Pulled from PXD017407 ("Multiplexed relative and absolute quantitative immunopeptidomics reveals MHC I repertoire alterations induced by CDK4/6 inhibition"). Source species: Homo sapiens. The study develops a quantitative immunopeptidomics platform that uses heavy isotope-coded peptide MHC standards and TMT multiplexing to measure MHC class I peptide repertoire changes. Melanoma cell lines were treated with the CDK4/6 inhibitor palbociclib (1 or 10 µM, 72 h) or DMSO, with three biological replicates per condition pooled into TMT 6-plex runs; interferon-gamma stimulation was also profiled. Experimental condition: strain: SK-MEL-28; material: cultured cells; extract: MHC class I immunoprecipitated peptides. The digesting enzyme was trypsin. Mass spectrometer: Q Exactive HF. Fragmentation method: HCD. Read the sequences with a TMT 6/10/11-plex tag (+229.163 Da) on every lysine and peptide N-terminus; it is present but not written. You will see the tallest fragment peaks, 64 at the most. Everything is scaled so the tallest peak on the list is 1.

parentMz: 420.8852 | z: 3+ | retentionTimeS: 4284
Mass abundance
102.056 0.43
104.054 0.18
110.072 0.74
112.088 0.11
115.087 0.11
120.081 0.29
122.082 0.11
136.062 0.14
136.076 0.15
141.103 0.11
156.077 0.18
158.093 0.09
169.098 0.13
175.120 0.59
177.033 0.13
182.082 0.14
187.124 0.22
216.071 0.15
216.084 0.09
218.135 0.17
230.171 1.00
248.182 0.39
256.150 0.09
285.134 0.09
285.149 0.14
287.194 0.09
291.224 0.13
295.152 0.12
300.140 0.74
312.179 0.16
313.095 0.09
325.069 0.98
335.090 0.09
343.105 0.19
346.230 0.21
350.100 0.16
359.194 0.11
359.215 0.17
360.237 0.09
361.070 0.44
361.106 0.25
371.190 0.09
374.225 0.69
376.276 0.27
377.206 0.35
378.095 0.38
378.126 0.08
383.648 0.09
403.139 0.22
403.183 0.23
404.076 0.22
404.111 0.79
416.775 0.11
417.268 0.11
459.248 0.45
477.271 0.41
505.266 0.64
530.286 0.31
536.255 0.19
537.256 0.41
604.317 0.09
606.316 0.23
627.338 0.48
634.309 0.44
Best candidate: GSMEPAFHR (prob. 0.99)
Molecular formula: C52[13C]4H86N15[15N]O15S
Precursor mass error: +4.3 ppm
Share of listed intensity explained: 44%
Bonds covered: 8 of 8
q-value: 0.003
Termini: one end was not made by the enzyme
Fragment annotation: immonium E = 102.056, immonium M = 104.054, immonium H = 110.072, immonium R-17 = 112.088, immonium F = 120.081, y1-17 = 158.093, y1 = 175.120, tag ion = 230.171, b1 = 287.194, y2-17 = 295.152, y2 = 312.179, a2 = 346.230, b2 = 374.225, y3 = 459.248, a3 = 477.271, b3 = 505.266, y4 = 530.286, a4 = 606.316, y5 = 627.338, b4 = 634.309